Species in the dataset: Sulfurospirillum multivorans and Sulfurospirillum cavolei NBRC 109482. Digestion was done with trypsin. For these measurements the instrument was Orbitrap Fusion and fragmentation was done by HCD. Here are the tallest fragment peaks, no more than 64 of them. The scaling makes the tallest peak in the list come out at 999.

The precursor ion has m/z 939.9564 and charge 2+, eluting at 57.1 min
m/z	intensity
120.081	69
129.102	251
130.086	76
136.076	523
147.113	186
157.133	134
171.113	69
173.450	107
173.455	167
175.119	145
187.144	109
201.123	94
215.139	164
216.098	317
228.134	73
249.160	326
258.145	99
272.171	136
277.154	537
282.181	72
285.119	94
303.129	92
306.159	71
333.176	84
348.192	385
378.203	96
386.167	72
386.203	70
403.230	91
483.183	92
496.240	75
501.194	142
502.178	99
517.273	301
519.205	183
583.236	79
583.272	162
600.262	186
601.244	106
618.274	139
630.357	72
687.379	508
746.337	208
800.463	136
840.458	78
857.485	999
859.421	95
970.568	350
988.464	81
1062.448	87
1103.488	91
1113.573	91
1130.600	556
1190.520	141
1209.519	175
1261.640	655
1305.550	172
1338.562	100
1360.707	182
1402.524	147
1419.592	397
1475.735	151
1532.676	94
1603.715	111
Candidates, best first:
* TNSTDVMC[+57.0215]IGLGLNQQK	near certain, 99%
Monoisotopic mass: 1877.8975 Da
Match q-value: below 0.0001
Protein: 6-hydroxymethylpterin diphosphokinase MptE-like domain-containing protein (SMUL_3193, A0AA86AQ57)
Position in protein: 818-834
Species: Sulfurospirillum multivorans
What each peak is:
147.113,y1
403.230,y3
517.273,y4
630.357,y5
687.379,y6
800.463,y7
857.485,y8
970.568,y9
1130.600,y10
1261.640,y11
1360.707,y12
1475.735,y13
216.098,b2
303.129,b3
519.205,b5
618.274,b6
129.102,y1-H2O
130.086,y1-NH3
258.145,y2-NH3
386.203,y3-NH3
840.458,y8-NH3
1113.573,y10-NH3
285.119,b3-H2O
386.167,b4-H2O
501.194,b5-H2O
502.178,b5-NH3
600.262,b6-H2O
601.244,b6-NH3
171.113,internal IG
228.134,internal LN